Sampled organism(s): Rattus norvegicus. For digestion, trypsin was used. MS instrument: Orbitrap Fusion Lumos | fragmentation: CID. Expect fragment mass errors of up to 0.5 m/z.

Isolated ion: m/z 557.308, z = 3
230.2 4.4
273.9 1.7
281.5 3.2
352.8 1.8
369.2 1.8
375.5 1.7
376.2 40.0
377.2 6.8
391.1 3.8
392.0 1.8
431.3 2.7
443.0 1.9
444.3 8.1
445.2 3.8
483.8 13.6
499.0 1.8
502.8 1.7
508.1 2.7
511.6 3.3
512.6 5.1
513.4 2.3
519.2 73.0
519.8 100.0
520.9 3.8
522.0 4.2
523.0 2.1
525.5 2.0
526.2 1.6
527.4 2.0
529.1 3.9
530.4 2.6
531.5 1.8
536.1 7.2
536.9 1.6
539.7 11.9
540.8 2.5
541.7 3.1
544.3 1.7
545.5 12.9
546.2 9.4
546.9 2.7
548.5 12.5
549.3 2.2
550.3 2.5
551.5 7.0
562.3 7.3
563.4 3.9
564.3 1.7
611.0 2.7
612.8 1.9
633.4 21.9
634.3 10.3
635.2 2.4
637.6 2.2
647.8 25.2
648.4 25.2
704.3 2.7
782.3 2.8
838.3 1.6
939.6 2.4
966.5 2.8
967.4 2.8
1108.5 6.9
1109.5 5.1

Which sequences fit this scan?
* (+229.16)-SFM(+15.99)GLGQAAWK(+229.16) (99%)

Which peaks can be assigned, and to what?
376.2 → y1
377.2 → y1 iso1
483.8 → b7++
519.2 → b8++
530.4 → y8++
545.5 → y2-NH3 or b9-H2O++
562.3 → y2
633.4 → y3
634.3 → y3 iso1
647.8 → b10++
704.3 → y4
966.5 → b7
1108.5 → b9
1109.5 → b9 iso1

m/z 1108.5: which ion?
The peak at m/z 1108.5 comes from b9, that is, the first 9 residues (SFMGLGQAA), charge 1+.

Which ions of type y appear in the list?
y1, y2, y3, y4 and y8.